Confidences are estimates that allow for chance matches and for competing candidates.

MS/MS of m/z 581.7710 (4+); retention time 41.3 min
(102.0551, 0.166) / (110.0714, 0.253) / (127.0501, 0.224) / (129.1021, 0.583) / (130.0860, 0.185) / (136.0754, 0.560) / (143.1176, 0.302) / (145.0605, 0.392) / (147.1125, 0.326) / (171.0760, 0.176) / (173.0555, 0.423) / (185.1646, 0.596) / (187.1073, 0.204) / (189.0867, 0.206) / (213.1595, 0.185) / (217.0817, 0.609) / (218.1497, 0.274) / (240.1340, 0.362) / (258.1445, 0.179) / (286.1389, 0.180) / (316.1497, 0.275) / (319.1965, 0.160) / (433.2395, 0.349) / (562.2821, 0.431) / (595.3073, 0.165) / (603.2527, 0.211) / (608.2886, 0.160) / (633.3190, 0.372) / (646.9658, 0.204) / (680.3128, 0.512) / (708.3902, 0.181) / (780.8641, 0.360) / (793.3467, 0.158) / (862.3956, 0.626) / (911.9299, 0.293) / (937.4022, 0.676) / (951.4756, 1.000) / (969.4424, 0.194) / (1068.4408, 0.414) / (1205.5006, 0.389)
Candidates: {"DGLTDVYNKIHMGSC(+57.02)AENTAK": "very high, 99%"}
Mods: carbamidomethylation on C15; Mass error: -1.0 ppm; Intensity explained: 73%; Protein match: Acetyl-CoA acetyltransferase, mitochondrial (ACAT1, P24752); Position in protein: 182-202
Matched peaks: imm. E at 102.0551; imm. H at 110.0714; y1-H2O+ at 129.1021; y1-NH3+ at 130.0860; imm. Y at 136.0754; a2+ at 145.0605; y1+ at 147.1125; b2+ at 173.0555; internal-TD-CO at 189.0867; internal-TD at 217.0817; y2+ at 218.1497; a3+ at 258.1445; b3+ at 286.1389; internal-TDV at 316.1497; y3+ at 319.1965; y4+ at 433.2395; y5+ at 562.2821; y11++ at 603.2527; y16+++ at 608.2886; y6+ at 633.3190; y18+++ at 680.3128; y14++ at 780.8641; y7+ at 793.3467; y15++ at 862.3956; y16++ at 911.9299; y9+ at 937.4022; y17++ at 969.4424; y10+ at 1068.4408; y11+ at 1205.5006

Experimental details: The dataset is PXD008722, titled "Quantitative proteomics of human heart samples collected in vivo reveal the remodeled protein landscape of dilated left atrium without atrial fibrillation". organism=Homo sapiens. Experimental condition: material: right atrium biopsy; clinical group: mitral valve regurgitation; fraction: 8. Peptides were produced with trypsin as the protease. Note that the data were acquired on Q Exactive with HCD fragmentation.